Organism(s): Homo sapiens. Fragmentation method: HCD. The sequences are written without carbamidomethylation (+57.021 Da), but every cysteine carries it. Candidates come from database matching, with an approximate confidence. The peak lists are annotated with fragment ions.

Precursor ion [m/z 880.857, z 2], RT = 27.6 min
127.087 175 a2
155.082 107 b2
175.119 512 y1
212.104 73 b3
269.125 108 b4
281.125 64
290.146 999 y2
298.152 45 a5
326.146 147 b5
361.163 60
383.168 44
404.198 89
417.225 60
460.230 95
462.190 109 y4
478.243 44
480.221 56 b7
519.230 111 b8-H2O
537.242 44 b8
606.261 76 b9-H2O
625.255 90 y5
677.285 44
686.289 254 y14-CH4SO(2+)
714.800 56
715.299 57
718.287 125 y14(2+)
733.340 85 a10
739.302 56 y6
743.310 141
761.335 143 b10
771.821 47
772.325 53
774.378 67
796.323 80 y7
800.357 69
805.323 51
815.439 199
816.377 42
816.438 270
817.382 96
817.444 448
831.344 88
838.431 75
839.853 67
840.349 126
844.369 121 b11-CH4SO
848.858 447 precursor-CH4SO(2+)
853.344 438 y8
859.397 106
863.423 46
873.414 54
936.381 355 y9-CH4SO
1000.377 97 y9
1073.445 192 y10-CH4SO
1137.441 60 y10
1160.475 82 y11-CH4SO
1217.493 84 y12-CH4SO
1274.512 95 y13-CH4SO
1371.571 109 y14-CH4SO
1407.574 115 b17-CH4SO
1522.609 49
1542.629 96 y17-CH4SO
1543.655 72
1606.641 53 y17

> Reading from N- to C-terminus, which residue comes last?
Arginine, R.

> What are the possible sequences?
GPGGGPGGSHM[Oxidation]GGNYGDDR (confidence 0.99)

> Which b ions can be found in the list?
b2, b3, b4, b5, b7, b8 and b10.

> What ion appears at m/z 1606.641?
The peak at m/z 1606.641 belongs to y17, i.e. the last 17 residues (GGGPGGSHMGGNYGDDR), charge 1+.